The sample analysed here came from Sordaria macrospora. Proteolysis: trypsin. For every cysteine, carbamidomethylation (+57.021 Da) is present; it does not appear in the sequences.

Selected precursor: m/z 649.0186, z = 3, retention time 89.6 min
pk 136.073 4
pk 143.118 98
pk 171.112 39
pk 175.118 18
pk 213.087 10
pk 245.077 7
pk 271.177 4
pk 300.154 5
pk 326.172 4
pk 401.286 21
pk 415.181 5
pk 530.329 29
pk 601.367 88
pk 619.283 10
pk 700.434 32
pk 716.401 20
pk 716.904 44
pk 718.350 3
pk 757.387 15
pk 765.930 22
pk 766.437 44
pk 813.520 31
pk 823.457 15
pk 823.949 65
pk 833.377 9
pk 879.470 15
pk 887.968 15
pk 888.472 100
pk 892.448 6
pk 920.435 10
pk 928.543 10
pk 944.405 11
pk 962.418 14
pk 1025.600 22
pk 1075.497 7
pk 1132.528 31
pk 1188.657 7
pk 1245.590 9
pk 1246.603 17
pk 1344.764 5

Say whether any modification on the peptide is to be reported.
No, there is none to report.

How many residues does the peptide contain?
The peptide has 17 residues.

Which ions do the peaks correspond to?
175.118 (y1); 401.286 (y3); 530.329 (y4); 601.367 (y5); 700.434 (y6); 813.520 (y7); 928.543 (y8); 1025.600 (y9); 1188.657 (y10); 1344.764 (y11); 716.401 (y12(2+)); 765.930 (y13(2+)); 823.457 (y14(2+)); 887.968 (y15(2+)); 171.112 (b2); 300.154 (b3); 415.181 (b4); 757.387 (b7); 920.435 (b8); 1132.528 (b10); 271.177 (y2-NH3); 143.118 (a2); 892.448 (a8); 213.087 (internal-PD); 245.077 (internal-ED); 326.172 (internal-PDL); 136.073 (Imm-Y)

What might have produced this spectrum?
GLEDVSRYPDLVAELLR 0.99

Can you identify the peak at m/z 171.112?
It is b2 at m/z 171.112: the first 2 residues (GL), charge 1+.

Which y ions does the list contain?
y1, y3, y4, y5, y6, y7, y8, y9, y10, y11, y12, y13, y14 and y15.

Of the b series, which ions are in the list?
b2, b3, b4, b7, b8 and b10.